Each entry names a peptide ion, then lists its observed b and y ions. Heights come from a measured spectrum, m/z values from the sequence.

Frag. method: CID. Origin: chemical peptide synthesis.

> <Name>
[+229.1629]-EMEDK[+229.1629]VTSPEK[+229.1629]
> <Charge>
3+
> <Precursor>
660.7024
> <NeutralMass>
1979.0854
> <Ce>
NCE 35
359.2128 | 6 <b1>
376.2757 | 12 <y1>
490.2533 | 3 <b2>
505.3183 | 2 <y2>
546.2940 | 18 <b5 2+>
595.8282 | 26 <b6 2+>
602.3711 | 27 <y3>
619.2959 | 7 <b3>
623.8922 | 100 <y7 2+>
646.3521 | 19 <b7 2+>
681.4056 | 14 <y8 2+>
689.4031 | 26 <y4>
734.3228 | 49 <b4>
745.9269 | 4 <y9 2+>
790.4508 | 20 <y5>
802.9157 | 13 <b10 2+>
811.4472 | 20 <y10 2+>
889.5192 | 6 <y6>
1091.5807 | 3 <b5>
1190.6492 | 1 <b6>

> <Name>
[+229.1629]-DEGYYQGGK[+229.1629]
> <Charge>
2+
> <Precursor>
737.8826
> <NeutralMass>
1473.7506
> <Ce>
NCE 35
345.1971 | 100 <b1>
376.2757 | 15 <y1>
433.2972 | 14 <y2>
472.7556 | 5 <y6 2+>
474.2397 | 49 <b2>
490.3187 | 73 <y3>
531.2612 | 23 <b3>
565.7876 | 2 <y8 2+>
618.3773 | 45 <y4>
694.3245 | 73 <b4>
781.4406 | 75 <y5>
857.3879 | 39 <b5>
944.5039 | 23 <y6>
985.4465 | 50 <b6>
1001.5254 | 85 <y7>
1042.4679 | 15 <b7>
1099.4894 | 11 <b8>
1130.5680 | 97 <y8>

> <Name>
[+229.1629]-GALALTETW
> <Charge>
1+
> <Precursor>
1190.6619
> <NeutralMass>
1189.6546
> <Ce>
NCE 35
358.2288 | 9 <b2>
471.3128 | 31 <b3>
542.3500 | 58 <b4>
655.4340 | 57 <b5>
756.4817 | 42 <b6>
885.5243 | 97 <b7>
986.5720 | 100 <b8>

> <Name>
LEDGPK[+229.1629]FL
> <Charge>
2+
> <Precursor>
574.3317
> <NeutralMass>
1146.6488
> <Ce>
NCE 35
243.1339 | 12 <b2>
279.1703 | 10 <y2>
358.1609 | 11 <b3>
367.2441 | 7 <y4 2+>
395.7549 | 7 <y5 2+>
415.1823 | 6 <b4>
435.2502 | 13 <b6 2+>
453.2683 | 52 <y6 2+>
508.7843 | 100 <b7 2+>
512.2351 | 5 <b5>
517.7896 | 24 <y7 2+>
636.4282 | 2 <y3>
733.4810 | 17 <y4>
790.5024 | 19 <y5>
869.4930 | 13 <b6>
905.5294 | 31 <y6>

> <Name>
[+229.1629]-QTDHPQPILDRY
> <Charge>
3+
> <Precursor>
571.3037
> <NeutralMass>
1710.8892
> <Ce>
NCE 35
227.1082 | 3 <y3 2+>
283.6503 | 1 <y4 2+>
338.1823 | 9 <y2>
356.1848 | 10 <b4 2+>
358.2288 | 2 <b1>
388.7187 | 4 <y6 2+>
404.7112 | 4 <b5 2+>
453.2092 | 2 <y3>
459.2765 | 6 <b2>
468.7405 | 64 <b6 2+>
501.2744 | 32 <y8 2+>
517.2668 | 27 <b7 2+>
566.2933 | 3 <y4>
574.3034 | 8 <b3>
630.3509 | 2 <b9 2+>
679.3774 | 3 <y5>
687.8644 | 14 <b10 2+>
711.3623 | 81 <b4>
776.4301 | 100 <y6>
904.4887 | 2 <y7>
936.4736 | 2 <b6>
1001.5414 | 4 <y8>

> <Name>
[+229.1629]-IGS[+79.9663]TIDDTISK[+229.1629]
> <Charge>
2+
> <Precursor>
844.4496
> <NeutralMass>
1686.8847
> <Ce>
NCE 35
343.2543 | 23 <b1>
376.2757 | 25 <y1>
400.2757 | 11 <b2>
463.3078 | 27 <y2>
561.3162 | 2 <y8 2+>
567.2741 | 2 <b3>
576.3918 | 9 <y3>
644.8154 | 5 <y9 2+>
668.3218 | 4 <b4>
673.3261 | 2 <y10 2+>
677.4395 | 100 <y4>
781.4058 | 15 <b5>
792.4664 | 87 <y5>
896.4328 | 36 <b6>
907.4934 | 30 <y6>
1011.4597 | 40 <b7>
1020.5775 | 15 <y7>
1112.5074 | 3 <b8>
1121.6251 | 61 <y8>
1225.5914 | 1 <b9>
1288.6235 | 3 <y9>
1312.6235 | 6 <b10>
1345.6450 | 6 <y10>